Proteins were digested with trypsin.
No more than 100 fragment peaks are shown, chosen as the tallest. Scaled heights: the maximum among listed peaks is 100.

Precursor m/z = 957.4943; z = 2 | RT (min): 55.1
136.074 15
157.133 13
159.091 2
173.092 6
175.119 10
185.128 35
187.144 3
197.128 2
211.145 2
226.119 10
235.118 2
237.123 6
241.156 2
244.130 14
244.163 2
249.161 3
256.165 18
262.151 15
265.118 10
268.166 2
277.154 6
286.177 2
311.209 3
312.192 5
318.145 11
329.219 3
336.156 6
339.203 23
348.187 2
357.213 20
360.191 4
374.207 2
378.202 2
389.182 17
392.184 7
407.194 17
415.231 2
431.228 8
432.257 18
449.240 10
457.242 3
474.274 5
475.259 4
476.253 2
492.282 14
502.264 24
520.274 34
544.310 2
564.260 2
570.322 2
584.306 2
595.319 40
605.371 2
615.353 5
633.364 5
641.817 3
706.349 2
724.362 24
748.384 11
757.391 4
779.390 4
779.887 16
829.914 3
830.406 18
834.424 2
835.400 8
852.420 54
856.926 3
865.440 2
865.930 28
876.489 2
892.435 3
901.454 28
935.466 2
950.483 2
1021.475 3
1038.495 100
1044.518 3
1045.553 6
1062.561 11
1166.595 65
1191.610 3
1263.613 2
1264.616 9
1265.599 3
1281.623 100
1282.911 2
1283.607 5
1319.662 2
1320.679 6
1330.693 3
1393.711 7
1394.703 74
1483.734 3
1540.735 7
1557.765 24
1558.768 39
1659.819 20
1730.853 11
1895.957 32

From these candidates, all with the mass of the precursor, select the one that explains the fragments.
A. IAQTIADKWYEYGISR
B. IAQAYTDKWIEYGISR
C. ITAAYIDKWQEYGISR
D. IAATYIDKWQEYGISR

Pick D, IAATYIDKWQEYGISR. How many b and y ions does each candidate match? 8 for A, 8 for B, 20 for C and 22 for D.

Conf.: very high
Fragment assignments:
- Imm-Y, 136.074
- a2, 157.133
- Imm-W, 159.091
- int(AT), 173.092
- y1, 175.119
- b2, 185.128
- int(TY-28), 237.123
- int(DK), 244.130
- int(YI-28), 249.161
- b3, 256.165
- y2, 262.151
- int(TY), 265.118
- int(YI), 277.154
- int(ATY-18), 318.145
- a4, 329.219
- int(ATY), 336.156
- b4-18, 339.203
- b4, 357.213
- int(TYI-18), 360.191
- int(TYI), 378.202
- int(YID), 392.184
- int(AATY), 407.194
- y4-17, 415.231
- y4, 432.257
- int(ATYI), 449.240
- a5, 492.282
- b5-18, 502.264
- b5, 520.274
- y5, 595.319
- b6-18, 615.353
- b6, 633.364
- y6-18, 706.349
- y6, 724.362
- b7, 748.384
- y12(2+), 779.390
- y13(2+), 829.914
- y7-17, 835.400
- y7, 852.420
- b8, 876.489
- y15-17(2+), 892.435
- y8-17, 1021.475
- y8, 1038.495
- b9, 1062.561
- y9, 1166.595
- y10-18, 1263.613
- y10, 1281.623
- b11, 1319.662
- y11, 1394.703
- y12-17, 1540.735
- y12, 1557.765
- y12 iso1, 1558.768